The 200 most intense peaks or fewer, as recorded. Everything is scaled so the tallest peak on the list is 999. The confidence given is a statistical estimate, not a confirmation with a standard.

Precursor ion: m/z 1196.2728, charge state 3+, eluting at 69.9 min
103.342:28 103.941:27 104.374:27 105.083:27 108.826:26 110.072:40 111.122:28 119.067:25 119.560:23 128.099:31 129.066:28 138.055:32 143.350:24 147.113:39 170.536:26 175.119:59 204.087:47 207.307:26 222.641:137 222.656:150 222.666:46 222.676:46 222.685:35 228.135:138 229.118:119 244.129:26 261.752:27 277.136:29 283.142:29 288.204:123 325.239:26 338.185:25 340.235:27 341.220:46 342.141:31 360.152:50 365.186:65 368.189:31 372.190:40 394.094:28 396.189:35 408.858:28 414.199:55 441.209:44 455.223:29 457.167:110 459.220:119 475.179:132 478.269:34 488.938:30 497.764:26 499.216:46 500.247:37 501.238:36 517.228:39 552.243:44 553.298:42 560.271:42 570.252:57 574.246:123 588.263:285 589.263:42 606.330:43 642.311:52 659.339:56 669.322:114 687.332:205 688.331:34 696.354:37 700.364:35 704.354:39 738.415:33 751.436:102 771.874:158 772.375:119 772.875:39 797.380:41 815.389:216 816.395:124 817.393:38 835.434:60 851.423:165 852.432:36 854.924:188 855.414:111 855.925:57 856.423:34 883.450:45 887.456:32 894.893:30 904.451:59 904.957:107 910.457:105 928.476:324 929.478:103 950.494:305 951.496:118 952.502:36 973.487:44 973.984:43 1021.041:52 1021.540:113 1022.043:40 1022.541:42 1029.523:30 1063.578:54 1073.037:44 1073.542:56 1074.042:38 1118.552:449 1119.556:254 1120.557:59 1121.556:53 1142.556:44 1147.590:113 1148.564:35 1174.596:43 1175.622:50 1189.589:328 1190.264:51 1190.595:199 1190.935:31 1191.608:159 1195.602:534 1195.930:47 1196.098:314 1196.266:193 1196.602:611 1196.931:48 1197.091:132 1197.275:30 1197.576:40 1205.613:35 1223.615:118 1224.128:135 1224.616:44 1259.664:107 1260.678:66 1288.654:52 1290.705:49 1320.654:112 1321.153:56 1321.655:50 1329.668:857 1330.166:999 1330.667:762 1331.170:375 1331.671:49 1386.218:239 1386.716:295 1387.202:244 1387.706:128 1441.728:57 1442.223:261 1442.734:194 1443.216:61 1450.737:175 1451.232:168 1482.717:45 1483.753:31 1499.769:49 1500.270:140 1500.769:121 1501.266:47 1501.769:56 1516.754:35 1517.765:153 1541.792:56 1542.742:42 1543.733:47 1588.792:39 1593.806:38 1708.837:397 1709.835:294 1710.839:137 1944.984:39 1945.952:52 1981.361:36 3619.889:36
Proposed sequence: LDSSGGAVQLPDTSISIHVPEGHVAPGETQQISMK with an M+1 precursor
Reliability: strong
Intensity explained: 58%
Backbone bonds with an ion: 20 of 34
Marked peaks: 1330.17 y25++ isotope, 1329.67 y25++, 1330.67 y25++ 2nd isotope, 1196.60 precursor+++ 2nd isotope, 1118.55 y10+, 1708.84 y16+, 1331.17 y25++ 3rd isotope, 1189.59 y11+, 928.48 b10+, 1386.72 y26++ isotope, 1709.84 y16+ isotope, 588.26 b7+, 1119.56 y10+ isotope, 1386.22 y26++, 815.39 b9+, 687.33 b8+, 1190.60 precursor-NH3+++ isotope, 1442.73 b15+ isotope, 1196.27 precursor+++ isotope, 854.92 y16++, 1500.27 y28++ isotope, 228.14 VQ internal, 1710.84 y16+ 2nd isotope, 816.40 b9+ isotope, 1500.77 y28++ 2nd isotope, 229.12 b2+, 1223.62 y23++, 669.32 b8-H2O+, 1320.65 y25-H2O++, 904.96 y17++ isotope, 910.46 b10-H2O+, 929.48 b10+ isotope, 365.19 y3+, 835.43 y7+, 1120.56 y10+ 2nd isotope, 904.45 y17++, 1441.73 b15+, 570.25 b7-H2O+, 659.34 a8+, 1073.54 y20++ isotope, 1321.15 y25-H2O++ isotope, 1121.56 y10+ 3rd isotope, 1288.65 y12+, 1190.26 precursor-NH3+++, 1321.66 y25-H2O++ 2nd isotope, 1499.77 y28++, 1196.93 precursor+++ 3rd isotope, 1501.27 y28++ 3rd isotope, 1195.93 precursor+++, 341.22 VQL internal, 499.22 b6-H2O+, 1073.04 y20++, 606.33 y5+, 560.27 a7+, 589.26 b7+ isotope, 797.38 b9-H2O+, 110.07 immonium H, 517.23 b6+, 704.35 y13-H2O++, 147.11 y1+, 1944.98 y18+, 817.39 b9+ 2nd isotope, 1074.04 y20++ 2nd isotope, 478.27 y4+, 688.33 b8+ isotope, 1190.94 precursor-NH3+++ 2nd isotope, 1029.52 y19++, 129.07 GA internal, 338.19 SIH internal

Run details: Biological source: Homo sapiens. Experimental condition: material: kidney tissue; method: LC-MS/MS, Q Exactive HF. The enzyme used for digestion was trypsin. Spectra were acquired by HCD fragmentation.